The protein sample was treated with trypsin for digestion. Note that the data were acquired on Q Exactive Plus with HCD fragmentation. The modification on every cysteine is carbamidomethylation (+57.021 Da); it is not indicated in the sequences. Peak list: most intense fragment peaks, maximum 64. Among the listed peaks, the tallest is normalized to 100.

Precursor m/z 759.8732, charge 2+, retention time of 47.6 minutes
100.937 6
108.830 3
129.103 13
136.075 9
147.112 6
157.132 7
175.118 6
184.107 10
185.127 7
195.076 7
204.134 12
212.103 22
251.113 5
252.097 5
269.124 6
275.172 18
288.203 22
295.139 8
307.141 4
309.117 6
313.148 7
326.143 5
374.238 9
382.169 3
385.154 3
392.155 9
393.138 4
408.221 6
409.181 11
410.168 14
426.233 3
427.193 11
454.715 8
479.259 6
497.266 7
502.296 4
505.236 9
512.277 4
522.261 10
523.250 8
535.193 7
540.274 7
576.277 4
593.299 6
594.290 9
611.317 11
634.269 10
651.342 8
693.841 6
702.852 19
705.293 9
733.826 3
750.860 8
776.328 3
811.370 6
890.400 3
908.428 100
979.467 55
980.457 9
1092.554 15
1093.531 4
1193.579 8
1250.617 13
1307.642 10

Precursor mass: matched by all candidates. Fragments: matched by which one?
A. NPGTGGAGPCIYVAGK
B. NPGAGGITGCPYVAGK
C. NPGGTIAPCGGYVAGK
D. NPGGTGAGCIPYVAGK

Option C.

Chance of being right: 0.99
Marked peaks: 129.103: y1-H2O | 136.075: imm(Y) | 147.112: y1 | 157.132: internal IA-CO | 184.107: a2 | 185.127: internal IA | 195.076: b2-NH3 | 204.134: y2 | 212.103: b2 | 251.113: b3-H2O | 252.097: b3-NH3 | 269.124: b3 | 275.172: y3 | 309.117: b4-NH3 | 313.148: internal PGGT | 326.143: b4 | 374.238: y4 | 409.181: b5-H2O | 410.168: b5-NH3 | 426.233: internal PGGTI | 427.193: b5 | 454.715: y9++ | 522.261: b6-H2O | 523.250: b6-NH3 | 535.193: internal PCGGY | 540.274: b6 | 593.299: b7-H2O | 594.290: b7-NH3 | 611.317: b7 | 651.342: y7 | 693.841: y15-H2O++ | 702.852: y15++ | 750.860: parent-H2O++ | 811.370: y8 | 908.428: y9 | 979.467: y10 | 1092.554: y11 | 1193.579: y12 | 1250.617: y13 | 1307.642: y14